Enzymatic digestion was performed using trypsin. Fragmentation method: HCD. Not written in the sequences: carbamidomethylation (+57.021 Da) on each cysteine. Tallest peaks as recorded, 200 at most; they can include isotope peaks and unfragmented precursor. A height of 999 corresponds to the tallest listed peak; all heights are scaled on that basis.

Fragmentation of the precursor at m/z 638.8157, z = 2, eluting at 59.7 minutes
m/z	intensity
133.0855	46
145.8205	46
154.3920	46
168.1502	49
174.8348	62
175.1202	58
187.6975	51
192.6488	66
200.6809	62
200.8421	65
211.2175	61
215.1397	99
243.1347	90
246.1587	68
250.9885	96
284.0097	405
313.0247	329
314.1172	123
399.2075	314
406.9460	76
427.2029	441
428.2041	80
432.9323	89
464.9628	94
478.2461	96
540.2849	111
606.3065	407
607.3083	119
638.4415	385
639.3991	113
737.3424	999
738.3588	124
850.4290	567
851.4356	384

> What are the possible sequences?
[-17.0265]-QMALLMQMTAR
Posterior probability: 99%

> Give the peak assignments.
175.1202 y1
246.1587 y2
314.1172 b3
399.2075 a4
427.2029 b4
428.2041 b4 iso1
478.2461 y4
540.2849 b5
606.3065 y5
607.3083 y5 iso1
737.3424 y6
850.4290 y7
851.4356 y7 iso1